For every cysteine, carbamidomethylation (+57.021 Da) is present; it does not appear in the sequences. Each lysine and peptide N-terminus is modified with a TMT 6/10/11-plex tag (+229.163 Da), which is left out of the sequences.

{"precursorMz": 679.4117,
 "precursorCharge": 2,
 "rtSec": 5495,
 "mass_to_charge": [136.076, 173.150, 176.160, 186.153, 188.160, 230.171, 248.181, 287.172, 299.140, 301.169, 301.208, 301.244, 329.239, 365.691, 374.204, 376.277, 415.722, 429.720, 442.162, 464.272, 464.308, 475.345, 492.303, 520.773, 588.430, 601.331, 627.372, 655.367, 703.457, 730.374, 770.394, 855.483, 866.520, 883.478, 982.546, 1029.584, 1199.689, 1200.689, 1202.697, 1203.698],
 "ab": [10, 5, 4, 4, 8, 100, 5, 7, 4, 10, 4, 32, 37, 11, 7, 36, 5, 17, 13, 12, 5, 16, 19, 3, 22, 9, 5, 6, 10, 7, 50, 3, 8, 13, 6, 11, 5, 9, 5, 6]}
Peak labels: 136.076: Imm-Y, 230.171: tag ion, 301.244: a1, 329.239: b1, 376.277: y1, 442.162: internal-YYD, 464.308: a2, 475.345: y2, 492.303: b2, 588.430: y3, 627.372: a3, 655.367: b3, 703.457: y4, 770.394: b4, 855.483: a5, 866.520: y5, 883.478: b5, 982.546: b6, 1029.584: y6
Matches:
  VYYDLVK [99%]
Mods: only the fixed ones | Calculated mass: 1356.8059 Da | Matched intensity: 73% | Cleavages seen: 6 of 6 | From protein: 2-oxoglutarate dehydrogenase-like, mitochondrial (Ogdhl, E9Q7L0) | Location: 913-919 | Species: Mus musculus | Measured neutral mass: 1356.809 Da

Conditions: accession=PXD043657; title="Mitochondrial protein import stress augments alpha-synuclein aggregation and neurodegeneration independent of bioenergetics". The sample was prepared from Mus musculus. Conditions of this sample: material: spinal cord, Triton X-100 insoluble fraction; extract: 0.5% Triton X-100 insoluble fraction. Enzyme used for proteolysis: trypsin. Measured on Orbitrap Fusion Lumos.